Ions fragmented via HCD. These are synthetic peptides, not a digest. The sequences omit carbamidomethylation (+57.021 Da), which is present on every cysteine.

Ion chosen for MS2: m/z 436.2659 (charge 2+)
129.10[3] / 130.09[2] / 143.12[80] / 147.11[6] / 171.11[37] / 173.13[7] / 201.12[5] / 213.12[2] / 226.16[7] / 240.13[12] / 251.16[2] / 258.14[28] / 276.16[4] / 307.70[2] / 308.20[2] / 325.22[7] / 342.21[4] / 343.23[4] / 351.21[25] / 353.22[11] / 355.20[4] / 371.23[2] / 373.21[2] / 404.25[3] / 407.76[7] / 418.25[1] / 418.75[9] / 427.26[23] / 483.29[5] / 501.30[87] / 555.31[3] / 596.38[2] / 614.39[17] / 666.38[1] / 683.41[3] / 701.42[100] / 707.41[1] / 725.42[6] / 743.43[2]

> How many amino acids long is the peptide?
8 residues.

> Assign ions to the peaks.
129.10 (y1-H2O) | 130.09 (y1-NH3) | 143.12 (a2) | 147.11 (y1) | 171.11 (b2) | 173.13 (int LS-CO) | 201.12 (int LS) | 226.16 (int PK) | 240.13 (b3-H2O) | 251.16 (y4(2+)) | 258.14 (b3) | 276.16 (y2) | 307.70 (y5(2+)) | 342.21 (y6-H2O(2+)) | 343.23 (a4) | 351.21 (y6(2+)) | 353.22 (b4-H2O) | 355.20 (int PKE) | 371.23 (b4) | 404.25 (y3) | 407.76 (y7(2+)) | 427.26 (parent-H2O(2+)) | 483.29 (y4-H2O) | 501.30 (y4) | 596.38 (b6) | 614.39 (y5) | 683.41 (y6-H2O) | 701.42 (y6) | 707.41 (b7-H2O) | 725.42 (b7)

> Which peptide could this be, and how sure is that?
GLSLPKEK, very high, 99%

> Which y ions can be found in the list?
y1, y2, y3, y4, y5, y6 and y7.

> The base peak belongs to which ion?
m/z 701.42 is y6: the last 6 residues (SLPKEK), charge 1+.

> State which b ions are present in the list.
b2, b3, b4, b6 and b7.